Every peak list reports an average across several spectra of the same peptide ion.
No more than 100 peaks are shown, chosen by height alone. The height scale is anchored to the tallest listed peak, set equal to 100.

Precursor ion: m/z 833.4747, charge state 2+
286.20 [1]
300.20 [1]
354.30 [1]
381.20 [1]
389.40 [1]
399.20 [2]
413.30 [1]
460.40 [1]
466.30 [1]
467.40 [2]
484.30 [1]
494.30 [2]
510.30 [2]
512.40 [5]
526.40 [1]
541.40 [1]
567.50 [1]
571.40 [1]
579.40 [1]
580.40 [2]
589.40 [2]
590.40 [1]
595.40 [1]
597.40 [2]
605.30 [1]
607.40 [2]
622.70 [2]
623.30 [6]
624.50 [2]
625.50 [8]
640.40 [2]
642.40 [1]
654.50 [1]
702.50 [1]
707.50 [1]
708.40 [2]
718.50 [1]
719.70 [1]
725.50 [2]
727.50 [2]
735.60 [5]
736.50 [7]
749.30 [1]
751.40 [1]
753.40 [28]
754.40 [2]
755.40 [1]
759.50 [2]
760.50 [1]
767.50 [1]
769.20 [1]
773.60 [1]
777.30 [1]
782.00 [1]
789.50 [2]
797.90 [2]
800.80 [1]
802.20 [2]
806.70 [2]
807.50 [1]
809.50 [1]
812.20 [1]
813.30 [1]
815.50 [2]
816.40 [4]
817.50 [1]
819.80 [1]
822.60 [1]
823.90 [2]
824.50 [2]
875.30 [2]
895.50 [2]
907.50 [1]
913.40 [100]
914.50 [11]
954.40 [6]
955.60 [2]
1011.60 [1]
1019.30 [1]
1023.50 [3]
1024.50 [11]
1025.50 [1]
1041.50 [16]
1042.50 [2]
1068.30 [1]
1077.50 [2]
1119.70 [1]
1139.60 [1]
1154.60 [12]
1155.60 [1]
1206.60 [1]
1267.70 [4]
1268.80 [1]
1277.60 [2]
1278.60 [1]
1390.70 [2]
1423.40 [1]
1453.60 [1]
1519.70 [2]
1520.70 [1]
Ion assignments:
mz,ion
759.50,y(7)
816.40,y(8)
913.40,y(9)
1041.50,y(10)
1154.60,y(11)
1267.70,y(12)
727.50,y(14)²⁺
399.20,b(4)
753.40,b(7)
1390.70,b(14)
1519.70,b(15)
1023.50,y(10)-H2O
1024.50,y(10)-NH3
607.40,b(6)-H2O
736.50,b(7)-NH3
725.50,a(7)
625.50,b(6) or y(12)-H2O²⁺
824.50,precursor-H2O²⁺
754.40,b(7) M+1
760.50,y(7) M+1
817.50,y(8) M+1
914.50,y(9) M+1
1025.50,y(10)-NH3 M+1
1042.50,y(10) M+1
1155.60,y(11) M+1
1268.80,y(12) M+1
1520.70,b(15) M+1
Proposed peptides:
  IVGELLQPGGIEALEK, firm, 99%
Modifications: none | Chemical formula: C75H128N18O24 | Intensity explained: 69% | From protein: Squalene epoxidase erg1 (erg1, Q9C1W3) | Protein positions: 44-59 | Residues whose order the peaks leave open: I1-V2, G3-E4, G10-L14

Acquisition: Species: Schizosaccharomyces pombe. Precursors were fragmented using CID. Fragment tolerance: 0.5 m/z.